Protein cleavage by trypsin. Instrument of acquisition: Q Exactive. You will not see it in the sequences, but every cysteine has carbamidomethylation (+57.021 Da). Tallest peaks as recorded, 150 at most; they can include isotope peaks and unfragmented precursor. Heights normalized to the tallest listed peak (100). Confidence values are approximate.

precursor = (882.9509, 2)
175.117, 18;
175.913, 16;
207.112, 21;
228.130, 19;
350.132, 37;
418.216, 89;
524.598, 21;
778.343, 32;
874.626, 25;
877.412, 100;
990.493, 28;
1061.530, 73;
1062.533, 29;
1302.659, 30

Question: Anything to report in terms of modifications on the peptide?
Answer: No.

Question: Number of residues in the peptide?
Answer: 16 residues in total.

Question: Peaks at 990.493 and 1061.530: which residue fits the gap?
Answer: Peak-to-peak difference 71.037; matches alanine (A), residue mass 71.037.

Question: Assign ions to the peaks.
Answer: y1 at 175.117, a2 at 207.112, b3 at 350.132, y3 at 418.216, y7 at 778.343, y8 at 877.412, y9 at 990.493, y10 at 1061.530, y10 M+1 at 1062.533, y12 at 1302.659

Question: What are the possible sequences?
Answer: FSDLQLALVSASDGWR
Estimated confidence: 99%

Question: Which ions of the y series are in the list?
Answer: y1, y3, y7, y8, y9, y10 and y12.

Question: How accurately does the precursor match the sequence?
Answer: Calculated m/z: 882.9494; error: +1.7 ppm.

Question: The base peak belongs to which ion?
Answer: That's y8 at m/z 877.412, in other words the last 8 residues (VSASDGWR), charge 1+.

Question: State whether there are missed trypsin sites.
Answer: Missed sites: 0.